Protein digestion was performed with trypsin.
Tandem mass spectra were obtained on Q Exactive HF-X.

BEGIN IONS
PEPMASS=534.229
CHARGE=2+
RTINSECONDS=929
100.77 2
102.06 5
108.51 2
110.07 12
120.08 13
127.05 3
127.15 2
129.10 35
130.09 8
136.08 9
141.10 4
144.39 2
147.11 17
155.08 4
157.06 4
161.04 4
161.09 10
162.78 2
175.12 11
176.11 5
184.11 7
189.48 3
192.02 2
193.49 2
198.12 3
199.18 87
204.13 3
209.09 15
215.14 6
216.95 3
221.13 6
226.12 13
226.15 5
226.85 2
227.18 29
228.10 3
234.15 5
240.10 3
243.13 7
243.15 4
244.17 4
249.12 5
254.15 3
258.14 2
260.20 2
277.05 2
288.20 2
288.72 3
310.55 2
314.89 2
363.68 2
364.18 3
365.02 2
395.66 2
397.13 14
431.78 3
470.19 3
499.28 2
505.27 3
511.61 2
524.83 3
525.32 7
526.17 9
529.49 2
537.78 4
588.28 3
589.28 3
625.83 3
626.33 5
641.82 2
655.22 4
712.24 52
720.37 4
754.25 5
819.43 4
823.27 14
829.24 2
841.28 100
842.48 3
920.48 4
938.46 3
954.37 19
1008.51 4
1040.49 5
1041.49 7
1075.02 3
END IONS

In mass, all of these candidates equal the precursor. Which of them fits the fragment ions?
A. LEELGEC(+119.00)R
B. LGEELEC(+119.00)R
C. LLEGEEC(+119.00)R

C, that is, LLEGEEC(+119.00)R. Match counts for b and y ions: 5 for A, 4 for B and 8 for C.

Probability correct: 90%
Annotated peaks: 102.06 [E immonium], 175.12 [y1], 199.18 [a2], 215.14 [internal LE-CO], 227.18 [b2], 243.13 [internal LE], 397.13 [y2], 526.17 [y3], 655.22 [y4], 712.24 [y5], 823.27 [y6-H2O], 841.28 [y6], 954.37 [y7]